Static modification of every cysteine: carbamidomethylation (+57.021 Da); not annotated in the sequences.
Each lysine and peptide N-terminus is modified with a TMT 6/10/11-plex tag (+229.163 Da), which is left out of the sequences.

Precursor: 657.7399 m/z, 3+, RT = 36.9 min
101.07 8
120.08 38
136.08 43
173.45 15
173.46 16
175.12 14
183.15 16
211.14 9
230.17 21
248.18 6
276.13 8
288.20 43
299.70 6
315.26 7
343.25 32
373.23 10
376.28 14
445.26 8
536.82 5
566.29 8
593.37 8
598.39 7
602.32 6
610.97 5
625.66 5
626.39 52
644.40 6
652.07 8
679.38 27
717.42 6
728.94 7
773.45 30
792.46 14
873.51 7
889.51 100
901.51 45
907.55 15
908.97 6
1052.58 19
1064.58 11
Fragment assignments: 175.12 [y1], 230.17 [intact tag], 536.82 [b5²⁺], 593.37 [b6²⁺], 652.07 [precursor-NH3³⁺], 728.94 [b9²⁺]
Candidate: NKIEELLASLLNR (confidence 0.90)
Mods: only the fixed ones
Elemental formula: C82[13C]8H157N21[15N]2O25
Calculated mass: 1970.1930 Da
Error: +2.5 ppm
Bond coverage: 4 of 12
Protein match: DNA polymerase iota (POLI, Q9UNA4)
Protein positions: 344-356
Organism: Homo sapiens
Observed mass: 1970.198 Da
Order taken from the database: N1-E5, L7-S9, L10-N12

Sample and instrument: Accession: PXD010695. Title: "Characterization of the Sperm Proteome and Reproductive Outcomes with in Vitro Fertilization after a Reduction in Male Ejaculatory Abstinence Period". This sample is of Homo sapiens origin. The protease used was trypsin. Instrument: Orbitrap Fusion, HCD.